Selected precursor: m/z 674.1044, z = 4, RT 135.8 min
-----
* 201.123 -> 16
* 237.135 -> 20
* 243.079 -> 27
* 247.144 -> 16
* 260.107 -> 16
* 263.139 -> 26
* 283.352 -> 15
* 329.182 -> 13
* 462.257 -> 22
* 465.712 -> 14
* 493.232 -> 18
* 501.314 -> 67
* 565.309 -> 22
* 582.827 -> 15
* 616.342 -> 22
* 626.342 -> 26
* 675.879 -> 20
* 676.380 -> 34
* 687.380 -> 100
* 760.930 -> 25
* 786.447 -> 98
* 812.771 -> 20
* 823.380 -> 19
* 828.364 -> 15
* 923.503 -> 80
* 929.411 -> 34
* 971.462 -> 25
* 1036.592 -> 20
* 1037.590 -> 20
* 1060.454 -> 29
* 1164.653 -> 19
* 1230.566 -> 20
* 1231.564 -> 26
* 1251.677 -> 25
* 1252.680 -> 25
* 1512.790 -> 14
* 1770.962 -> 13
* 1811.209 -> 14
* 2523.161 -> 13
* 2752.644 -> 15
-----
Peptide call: MQAERPDTMLGIVSGALHVADVNLR - 99%
Molecular formula: C114H193N35O36S2 | Share of listed intensity explained: 73% | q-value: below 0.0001 | Protein match: acetyl-CoA carboxylase (acaca, A0A8C4HG19) | Residues: 659-683 | Species: Dicentrarchus labrax | Neutral mass: 2692.388 Da | Order not fixed by the main ion series: M1-Q2, A3-D7, G15-A16, V22-R25
Matched peaks: 501.31: y(4), 616.34: y(5), 687.38: y(6), 786.45: y(7), 923.50: y(8), 462.26: y(8)++, 1036.59: y(9), 1164.65: y(11), 582.83: y(11)++, 1251.68: y(12), 626.34: y(12)++, 675.88: y(13)++, 760.93: y(15)++, 260.11: b(2), 828.36: b(7), 929.41: b(8), 1060.45: b(9), 1230.57: b(11), 243.08: b(2)-NH3, 237.14: internal HV, 329.18: internal SGAL, 1037.59: y(9) M+1, 1231.56: b(11) M+1, 1252.68: y(12) M+1

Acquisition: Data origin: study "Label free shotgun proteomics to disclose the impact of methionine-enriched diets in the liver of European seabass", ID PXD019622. The specimen is from Dicentrarchus labrax. The proteins had been digested by trypsin. Instrument for these spectra: Q Exactive.